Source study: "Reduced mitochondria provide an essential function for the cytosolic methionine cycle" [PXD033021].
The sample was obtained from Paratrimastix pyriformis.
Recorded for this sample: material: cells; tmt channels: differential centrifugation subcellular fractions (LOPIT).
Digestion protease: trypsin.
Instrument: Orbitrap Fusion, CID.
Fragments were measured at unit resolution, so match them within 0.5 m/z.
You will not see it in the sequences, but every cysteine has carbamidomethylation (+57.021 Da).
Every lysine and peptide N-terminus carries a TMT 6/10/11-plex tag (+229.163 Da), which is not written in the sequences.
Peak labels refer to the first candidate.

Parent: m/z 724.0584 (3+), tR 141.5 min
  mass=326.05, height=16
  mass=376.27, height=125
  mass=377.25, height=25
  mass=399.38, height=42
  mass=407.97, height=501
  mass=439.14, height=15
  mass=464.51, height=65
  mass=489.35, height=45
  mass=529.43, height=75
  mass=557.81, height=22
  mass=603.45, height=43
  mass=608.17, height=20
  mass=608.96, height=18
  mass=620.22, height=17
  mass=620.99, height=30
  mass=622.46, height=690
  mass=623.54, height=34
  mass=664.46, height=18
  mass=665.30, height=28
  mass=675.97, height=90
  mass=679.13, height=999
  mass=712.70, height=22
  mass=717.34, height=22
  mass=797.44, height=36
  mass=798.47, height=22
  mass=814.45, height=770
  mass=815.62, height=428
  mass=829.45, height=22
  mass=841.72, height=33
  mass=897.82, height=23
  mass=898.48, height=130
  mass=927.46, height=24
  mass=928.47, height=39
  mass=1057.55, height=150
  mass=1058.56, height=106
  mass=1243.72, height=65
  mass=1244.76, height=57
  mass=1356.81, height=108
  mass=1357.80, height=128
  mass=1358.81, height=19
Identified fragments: 376.27: y1 +K; 489.35: y2 +I; 603.45: y3 +N; 717.34: y4 +N; 814.45: y5 +P; 407.97: y5++; 927.46: y6 +I; 464.51: y6++; 557.81: y7++ +W; 829.45: b5; 928.47: b6 +V; 1057.55: b7 +E; 529.43: b7++; 1243.72: b8 +W; 1356.81: b9 +I; 679.13: b9++; 841.72: b12++ +PNN; 797.44: y5-NH3; 665.30: b4-NH3; 377.25: y1 isotope; 798.47: y5-NH3 isotope; 815.62: y5 isotope; 1058.56: b7 isotope; 1244.76: b8 isotope
Proposed peptide: N(deam)SSYFVEWIPNNIK (confidence 85%)
Calculated monoisotopic mass: 2169.1512 Da
Mass error: +1.0 ppm
Matched intensity: 74%
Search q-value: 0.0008
Measured neutral mass: 2169.153 Da